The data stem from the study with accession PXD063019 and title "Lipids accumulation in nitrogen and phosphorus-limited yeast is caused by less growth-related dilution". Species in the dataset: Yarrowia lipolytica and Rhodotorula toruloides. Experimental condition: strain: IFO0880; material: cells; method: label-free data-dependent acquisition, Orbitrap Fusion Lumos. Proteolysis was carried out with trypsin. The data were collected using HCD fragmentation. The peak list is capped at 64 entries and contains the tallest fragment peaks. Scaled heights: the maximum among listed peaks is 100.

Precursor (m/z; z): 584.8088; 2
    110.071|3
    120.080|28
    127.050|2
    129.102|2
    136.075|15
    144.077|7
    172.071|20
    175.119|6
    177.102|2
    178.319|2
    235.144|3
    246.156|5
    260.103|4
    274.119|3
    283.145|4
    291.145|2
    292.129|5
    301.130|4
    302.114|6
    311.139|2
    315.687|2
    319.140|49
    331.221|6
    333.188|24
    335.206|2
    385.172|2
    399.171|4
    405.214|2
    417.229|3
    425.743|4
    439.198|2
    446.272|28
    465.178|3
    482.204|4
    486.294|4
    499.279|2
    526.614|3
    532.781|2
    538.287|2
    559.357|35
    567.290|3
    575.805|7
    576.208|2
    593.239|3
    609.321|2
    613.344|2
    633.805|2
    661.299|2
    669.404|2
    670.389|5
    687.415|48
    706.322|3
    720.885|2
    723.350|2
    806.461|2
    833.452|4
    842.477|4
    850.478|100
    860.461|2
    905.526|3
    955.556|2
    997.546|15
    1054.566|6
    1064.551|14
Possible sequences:
1. NGFYQLLSAR (0.99)
Molecular formula: C53H81N15O15
Monoisotopic mass: 1167.6037 Da
Precursor error: -0.5 ppm
Matched intensity: 85%
Bond coverage: 9 of 9
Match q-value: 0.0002
Peak assignments:
F immonium 120.080
Y immonium 136.075
a2 144.077
b2 172.071
y1 175.119
y2 246.156
FY-CO internal 283.145
a3 291.145
YQ internal 292.129
b3-H2O 301.130
b3-NH3 302.114
FY internal 311.139
b3 319.140
y3 333.188
y6-H2O²⁺ 335.206
YQL internal 405.214
y7-NH3²⁺ 417.229
y7²⁺ 425.743
FYQ internal 439.198
y4 446.272
b4-NH3 465.178
b4 482.204
y8²⁺ 499.279
y5 559.357
parent-H2O²⁺ 575.805
b5-NH3 593.239
y6-H2O 669.404
y6-NH3 670.389
y6 687.415
b6-NH3 706.322
b6 723.350
y7-NH3 833.452
y7 850.478
y8 997.546
y9 1054.566